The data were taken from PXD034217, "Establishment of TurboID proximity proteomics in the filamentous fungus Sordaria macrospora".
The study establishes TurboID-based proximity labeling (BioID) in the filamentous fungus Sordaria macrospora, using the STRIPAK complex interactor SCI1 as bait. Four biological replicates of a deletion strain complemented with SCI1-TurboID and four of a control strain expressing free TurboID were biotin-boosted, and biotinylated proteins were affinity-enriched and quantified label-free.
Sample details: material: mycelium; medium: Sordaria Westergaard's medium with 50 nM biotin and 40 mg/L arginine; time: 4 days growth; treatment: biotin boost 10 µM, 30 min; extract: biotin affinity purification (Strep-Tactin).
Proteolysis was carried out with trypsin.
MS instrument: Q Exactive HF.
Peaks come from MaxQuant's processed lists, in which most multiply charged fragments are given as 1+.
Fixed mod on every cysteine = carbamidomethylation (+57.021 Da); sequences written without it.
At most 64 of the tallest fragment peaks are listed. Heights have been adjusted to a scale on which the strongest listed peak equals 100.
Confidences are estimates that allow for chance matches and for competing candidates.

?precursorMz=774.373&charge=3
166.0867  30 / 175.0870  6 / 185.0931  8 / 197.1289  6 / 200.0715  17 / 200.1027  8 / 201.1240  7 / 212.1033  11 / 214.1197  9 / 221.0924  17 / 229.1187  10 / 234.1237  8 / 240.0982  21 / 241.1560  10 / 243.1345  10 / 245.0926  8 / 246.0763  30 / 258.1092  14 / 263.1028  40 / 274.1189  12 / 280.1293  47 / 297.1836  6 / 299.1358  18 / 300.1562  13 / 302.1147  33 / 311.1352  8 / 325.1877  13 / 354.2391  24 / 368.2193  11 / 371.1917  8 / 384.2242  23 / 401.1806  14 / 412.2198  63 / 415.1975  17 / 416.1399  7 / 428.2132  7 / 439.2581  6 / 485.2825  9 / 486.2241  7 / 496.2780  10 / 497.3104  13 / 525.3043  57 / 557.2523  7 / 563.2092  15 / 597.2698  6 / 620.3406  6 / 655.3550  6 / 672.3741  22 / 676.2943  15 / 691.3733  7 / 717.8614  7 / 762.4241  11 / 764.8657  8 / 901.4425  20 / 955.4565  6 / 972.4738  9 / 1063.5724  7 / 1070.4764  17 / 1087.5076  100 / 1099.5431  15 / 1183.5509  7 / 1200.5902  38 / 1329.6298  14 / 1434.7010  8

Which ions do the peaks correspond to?
y1 166.0867, b2 185.0931, internal QA 200.1027, internal DI-CO 201.1240, internal PN 212.1033, internal VN 214.1197, internal DI 229.1187, internal EQ-H2O 240.0982, internal IE 243.1345, internal EQ 258.1092, y2-NH3 263.1028, internal DW-CO 274.1189, y2 280.1293, b3 299.1358, internal ADI 300.1562, internal DW 302.1147, internal PNI 325.1877, internal IEQ 371.1917, a4 384.2242, internal DWV 401.1806, b4 412.2198, internal IDW 415.1975, internal NDAD 416.1399, internal QAID 428.2132, internal DIEQ 486.2241, a5 497.3104, b5 525.3043, b6 672.3741, b8 901.4425, b9-NH3 955.4565, b9 972.4738, b10-NH3 1070.4764, b10 1087.5076, b11 1200.5902, b12 1329.6298

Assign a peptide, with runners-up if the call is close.
SPNIIFNDADIEQAIDWVNF (prob. 99%)

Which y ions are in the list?
y1 and y2.

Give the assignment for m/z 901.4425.
The ion b8 accounts for m/z 901.4425: the first 8 residues (SPNIIFND), charge 1+.

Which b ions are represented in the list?
b2, b3, b4, b5, b6, b8, b9, b10, b11 and b12.